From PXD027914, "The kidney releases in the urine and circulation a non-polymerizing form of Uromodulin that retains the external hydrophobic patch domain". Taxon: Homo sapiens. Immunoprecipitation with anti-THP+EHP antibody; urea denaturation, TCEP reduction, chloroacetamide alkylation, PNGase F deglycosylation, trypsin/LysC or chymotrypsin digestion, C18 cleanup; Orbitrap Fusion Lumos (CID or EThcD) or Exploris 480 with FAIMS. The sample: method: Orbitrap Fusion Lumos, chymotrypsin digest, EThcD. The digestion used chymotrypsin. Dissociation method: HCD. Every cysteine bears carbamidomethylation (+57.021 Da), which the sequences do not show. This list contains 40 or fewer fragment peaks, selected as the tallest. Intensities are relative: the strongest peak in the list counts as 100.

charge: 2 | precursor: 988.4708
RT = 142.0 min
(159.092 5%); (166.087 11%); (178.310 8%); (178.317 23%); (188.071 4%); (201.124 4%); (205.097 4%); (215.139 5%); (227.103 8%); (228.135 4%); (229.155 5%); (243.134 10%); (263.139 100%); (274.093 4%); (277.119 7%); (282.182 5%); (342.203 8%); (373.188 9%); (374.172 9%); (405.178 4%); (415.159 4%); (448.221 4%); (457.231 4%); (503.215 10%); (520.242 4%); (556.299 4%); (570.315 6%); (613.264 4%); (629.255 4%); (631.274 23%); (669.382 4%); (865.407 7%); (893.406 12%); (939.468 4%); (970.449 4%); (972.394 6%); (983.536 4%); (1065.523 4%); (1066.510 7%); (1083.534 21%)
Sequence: IEVLDVNDNAPEFEQPF
Conf.: 0.99
Competing matches: -
Calculated mass: 1974.9211 Da
Error: +3.0 ppm
Matched intensity: 72%
Bond coverage: 8 of 16
From protein: Protocadherin beta-13 (PCDHB13, Q9Y5F0)
Residues: 231-247
Species: Homo sapiens
Order not fixed by the main ion series: I1-E2, L4-D5, N7-A10, P11-F13, E14-Q15
Peak annotations:
(159.092 5%) [?]; (166.087 11%) [y1]; (178.310 8%) [?]; (178.317 23%) [?]; (188.071 4%) [?]; (201.124 4%) [?]; (205.097 4%) [?]; (215.139 5%) [a2]; (227.103 8%) [PE internal]; (228.135 4%) [?]; (229.155 5%) [?]; (243.134 10%) [b2]; (263.139 100%) [y2]; (274.093 4%) [?]; (277.119 7%) [EF internal]; (282.182 5%) [?]; (342.203 8%) [b3]; (373.188 9%) [y3-H2O]; (374.172 9%) [y3-NH3]; (405.178 4%) [FEQ internal]; (415.159 4%) [NDNA internal]; (448.221 4%) [?]; (457.231 4%) [EVLD internal]; (503.215 10%) [y4-NH3]; (520.242 4%) [y4]; (556.299 4%) [?]; (570.315 6%) [b5]; (613.264 4%) [?]; (629.255 4%) [?]; (631.274 23%) [PEFEQ internal]; (669.382 4%) [b6]; (865.407 7%) [?]; (893.406 12%) [y7]; (939.468 4%) [?]; (970.449 4%) [?]; (972.394 6%) [?]; (983.536 4%) [?]; (1065.523 4%) [b10-H2O]; (1066.510 7%) [b10-NH3]; (1083.534 21%) [b10]